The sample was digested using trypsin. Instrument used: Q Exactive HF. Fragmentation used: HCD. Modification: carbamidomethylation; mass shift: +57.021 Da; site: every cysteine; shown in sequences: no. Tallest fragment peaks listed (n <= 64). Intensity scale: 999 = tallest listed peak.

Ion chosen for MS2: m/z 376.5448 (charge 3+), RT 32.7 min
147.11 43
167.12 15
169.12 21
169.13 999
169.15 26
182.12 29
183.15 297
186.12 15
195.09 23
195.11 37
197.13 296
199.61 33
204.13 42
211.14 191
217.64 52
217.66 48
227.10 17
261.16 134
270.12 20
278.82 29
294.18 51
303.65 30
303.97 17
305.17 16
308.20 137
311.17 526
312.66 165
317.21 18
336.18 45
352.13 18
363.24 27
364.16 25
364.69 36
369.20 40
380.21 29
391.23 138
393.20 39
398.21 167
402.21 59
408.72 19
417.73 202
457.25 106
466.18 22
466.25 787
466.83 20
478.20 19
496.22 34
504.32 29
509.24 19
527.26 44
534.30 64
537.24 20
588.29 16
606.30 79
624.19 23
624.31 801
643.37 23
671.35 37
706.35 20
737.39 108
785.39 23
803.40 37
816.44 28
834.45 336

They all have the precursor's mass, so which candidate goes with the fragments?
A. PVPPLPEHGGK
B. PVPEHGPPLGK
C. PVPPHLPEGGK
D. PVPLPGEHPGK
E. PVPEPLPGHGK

The answer is A, PVPPLPEHGGK. The counts of b and y ions that match are 17 for A, 7 for B, 11 for C, 10 for D and 9 for E.

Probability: 0.99
Explained peaks:
* 147.11 = y1
* 204.13 = y2
* 261.16 = y3
* 398.21 = y4
* 199.61 = y4++
* 527.26 = y5
* 624.31 = y6
* 312.66 = y6++
* 737.39 = y7
* 369.20 = y7++
* 834.45 = y8
* 417.73 = y8++
* 278.82 = y8+++
* 466.25 = y9++
* 311.17 = y9+++
* 197.13 = b2
* 294.18 = b3
* 391.23 = b4
* 504.32 = b5
* 186.12 = y2-H2O
* 380.21 = y4-H2O
* 509.24 = y5-H2O
* 606.30 = y6-H2O
* 303.65 = y6-H2O++
* 816.44 = y8-H2O
* 408.72 = y8-H2O++
* 457.25 = y9-H2O++
* 169.13 = a2
* 363.24 = a4
* 167.12 = int(PP-CO)
* 183.15 = int(PL-CO)
* 195.09 = int(HG)
* 195.11 = int(PP)
* 211.14 = int(PL)
* 227.10 = int(PE)
* 308.20 = int(PPL)
* 364.16 = int(PEH)
* 534.30 = int(PPLPE)
* 671.35 = int(PPLPEH)